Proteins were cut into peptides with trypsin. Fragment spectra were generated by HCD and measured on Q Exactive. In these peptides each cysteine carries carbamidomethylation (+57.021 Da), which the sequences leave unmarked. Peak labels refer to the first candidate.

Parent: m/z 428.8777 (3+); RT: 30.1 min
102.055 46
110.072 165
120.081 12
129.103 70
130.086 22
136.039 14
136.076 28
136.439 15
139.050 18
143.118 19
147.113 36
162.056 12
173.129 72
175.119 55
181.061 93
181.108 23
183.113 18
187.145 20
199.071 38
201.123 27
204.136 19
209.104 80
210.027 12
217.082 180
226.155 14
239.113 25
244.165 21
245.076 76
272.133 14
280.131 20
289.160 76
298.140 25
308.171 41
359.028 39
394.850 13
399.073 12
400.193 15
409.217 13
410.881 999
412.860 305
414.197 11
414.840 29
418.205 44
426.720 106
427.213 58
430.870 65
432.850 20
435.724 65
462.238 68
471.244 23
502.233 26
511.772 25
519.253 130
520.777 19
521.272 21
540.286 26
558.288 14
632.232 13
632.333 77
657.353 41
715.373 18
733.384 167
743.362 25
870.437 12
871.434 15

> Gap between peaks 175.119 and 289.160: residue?
The two peaks differ by 114.041; this matches asparagine (N), residue mass 114.043.

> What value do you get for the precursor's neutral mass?
Neutral mass: 1283.611 Da; formula: (m/z − 1.00728) × 3.

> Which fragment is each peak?
  102.055 imm. E
  110.072 imm. H
  175.119 y1
  217.082 a2
  245.076 b2
  272.133 y2-NH3
  289.160 y2
  308.171 internal VAH
  400.193 y3-H2O
  409.217 internal VAHT
  418.205 y3
  426.720 y7-H2O^2+
  427.213 y7-NH3^2+
  435.724 y7^2+
  462.238 y8-H2O^2+
  471.244 y8^2+
  502.233 y4-NH3
  511.772 y9-H2O^2+
  519.253 y4
  520.777 y9^2+
  632.333 y5
  715.373 y6-H2O
  733.384 y6
  870.437 y7

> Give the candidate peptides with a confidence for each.
DEVAHTITENR - 0.98

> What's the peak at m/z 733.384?
m/z 733.384 is due to y6, that is, the last 6 residues (TITENR), charge 1+.

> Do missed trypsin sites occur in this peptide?
Zero missed sites.